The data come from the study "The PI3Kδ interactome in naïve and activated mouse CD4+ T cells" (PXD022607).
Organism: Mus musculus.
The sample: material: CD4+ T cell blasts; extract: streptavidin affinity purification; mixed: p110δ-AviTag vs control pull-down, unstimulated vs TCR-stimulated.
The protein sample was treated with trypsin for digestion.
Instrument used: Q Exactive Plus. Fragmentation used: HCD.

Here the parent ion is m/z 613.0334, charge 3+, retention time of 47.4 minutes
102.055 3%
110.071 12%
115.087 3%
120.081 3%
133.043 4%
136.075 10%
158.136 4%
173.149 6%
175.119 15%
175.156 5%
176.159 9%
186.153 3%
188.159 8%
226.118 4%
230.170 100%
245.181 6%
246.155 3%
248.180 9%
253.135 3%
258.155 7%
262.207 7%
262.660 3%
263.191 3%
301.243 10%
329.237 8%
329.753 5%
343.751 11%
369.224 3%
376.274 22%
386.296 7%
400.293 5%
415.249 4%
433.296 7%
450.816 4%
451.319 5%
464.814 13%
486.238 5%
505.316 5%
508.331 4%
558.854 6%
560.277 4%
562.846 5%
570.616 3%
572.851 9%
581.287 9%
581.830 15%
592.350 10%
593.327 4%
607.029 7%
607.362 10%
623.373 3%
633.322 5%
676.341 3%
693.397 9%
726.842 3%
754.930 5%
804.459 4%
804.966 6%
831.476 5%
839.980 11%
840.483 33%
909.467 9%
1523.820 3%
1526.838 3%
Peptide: (+229.16)-VK(+229.16)IESETSEK(+229.16)
Confidence: 99%
Runners-up: -
PTMs: a TMT 6/10/11-plex tag on the N-terminus, a TMT 6/10/11-plex tag on K2 and a TMT 6/10/11-plex tag on K10; Calculated monoisotopic mass: 1836.0813 Da; Matched intensity: 46%; Protein match: Protein AF-9 (Mllt3, A2AM29); Protein positions: 339-348; Stretches of unproven order: none
Interpreted peaks:
immonium E: 102.055
whole tag: 230.170
a1: 301.243
b1: 329.237
b2++: 343.751
y1: 376.274
b3++: 400.293
b4++: 464.814
y2: 505.316
b5++: 508.331
b6++: 572.851
y3: 592.350
precursor-H2O+++: 607.029
precursor-NH3+++: 607.362
b7++: 623.373
y4: 693.397
y9++: 754.930
y6: 909.467